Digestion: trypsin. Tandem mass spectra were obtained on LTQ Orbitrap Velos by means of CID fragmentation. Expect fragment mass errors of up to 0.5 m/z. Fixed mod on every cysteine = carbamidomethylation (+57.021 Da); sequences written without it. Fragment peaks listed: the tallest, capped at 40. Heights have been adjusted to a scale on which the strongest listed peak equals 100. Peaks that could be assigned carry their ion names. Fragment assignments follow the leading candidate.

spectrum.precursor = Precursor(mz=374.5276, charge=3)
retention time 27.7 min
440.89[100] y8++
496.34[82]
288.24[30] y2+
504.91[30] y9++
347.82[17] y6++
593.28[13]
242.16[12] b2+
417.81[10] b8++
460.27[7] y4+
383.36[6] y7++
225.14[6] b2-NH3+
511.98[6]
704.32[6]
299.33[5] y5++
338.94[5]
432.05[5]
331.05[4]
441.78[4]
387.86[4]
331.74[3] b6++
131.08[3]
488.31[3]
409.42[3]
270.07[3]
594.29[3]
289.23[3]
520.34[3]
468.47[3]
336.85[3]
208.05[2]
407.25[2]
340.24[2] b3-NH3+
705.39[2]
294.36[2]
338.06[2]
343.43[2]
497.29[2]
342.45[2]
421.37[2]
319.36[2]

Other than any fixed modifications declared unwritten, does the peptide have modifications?
No, none.

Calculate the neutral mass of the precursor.
The expression (m/z − 1.00728) × 3 evaluates to 1120.561 Da.

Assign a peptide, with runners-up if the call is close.
LQDAPHGDLR (secure, 99%)

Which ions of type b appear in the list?
b2, b6 and b8.

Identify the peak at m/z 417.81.
The peak at m/z 417.81 belongs to b8++, i.e. the first 8 residues (LQDAPHGD), charge 2+.

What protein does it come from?
Glyceraldehyde-3-phosphate dehydrogenase (gap, Q602B4, Mesomycoplasma hyopneumoniae), residues 191 to 200.